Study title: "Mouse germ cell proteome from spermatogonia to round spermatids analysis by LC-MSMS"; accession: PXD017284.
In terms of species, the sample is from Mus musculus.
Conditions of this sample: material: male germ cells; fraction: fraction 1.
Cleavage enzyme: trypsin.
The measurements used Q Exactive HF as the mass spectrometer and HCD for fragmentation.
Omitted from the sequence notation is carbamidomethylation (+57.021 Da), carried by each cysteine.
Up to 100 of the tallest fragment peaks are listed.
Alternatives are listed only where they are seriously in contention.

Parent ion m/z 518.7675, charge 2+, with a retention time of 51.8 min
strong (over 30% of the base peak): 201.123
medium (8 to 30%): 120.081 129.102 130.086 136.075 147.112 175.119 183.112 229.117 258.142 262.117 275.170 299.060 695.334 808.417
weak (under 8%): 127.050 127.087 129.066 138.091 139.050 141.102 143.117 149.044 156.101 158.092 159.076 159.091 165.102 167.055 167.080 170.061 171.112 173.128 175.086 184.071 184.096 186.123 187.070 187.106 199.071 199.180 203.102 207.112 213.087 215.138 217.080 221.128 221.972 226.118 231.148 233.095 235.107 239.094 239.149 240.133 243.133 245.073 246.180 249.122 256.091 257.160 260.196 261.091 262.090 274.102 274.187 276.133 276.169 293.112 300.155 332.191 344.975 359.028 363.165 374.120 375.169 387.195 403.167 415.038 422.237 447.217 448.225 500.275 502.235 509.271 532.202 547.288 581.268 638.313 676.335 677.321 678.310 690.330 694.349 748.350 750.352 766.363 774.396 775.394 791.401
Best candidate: DLLGESFQK (very high)
Share of listed intensity explained: 59% | Cleavages seen: 7 of 8 | Protein match: E3 ubiquitin-protein ligase ZNF598 (Znf598, Q80YR4) | Observed mass: 1035.520 Da | Residues the ladder does not order: D1-L2
Annotation: y1 = 147.112 | y2 = 275.170 | y3 = 422.237 | y4 = 509.271 | y5 = 638.313 | y6 = 695.334 | y7 = 808.417 | b2 = 229.117 | y1-H2O = 129.102 | y1-NH3 = 130.086 | y2-H2O = 257.160 | y2-NH3 = 258.142 | y6-H2O = 677.321 | y6-NH3 = 678.310 | a2 = 201.123 | int. LG-CO = 143.117 | int. GE-CO = 159.076 | int. LG = 171.112 | int. GE = 187.070 | int. ES-H2O = 199.071 | int. SF-CO = 207.112 | int. ES = 217.080 | int. SF = 235.107 | int. GES-H2O = 256.091 | int. GES = 274.102 | int. FQ = 276.133 | int. LGE = 300.155 | int. SFQ = 363.165 | imm F = 120.081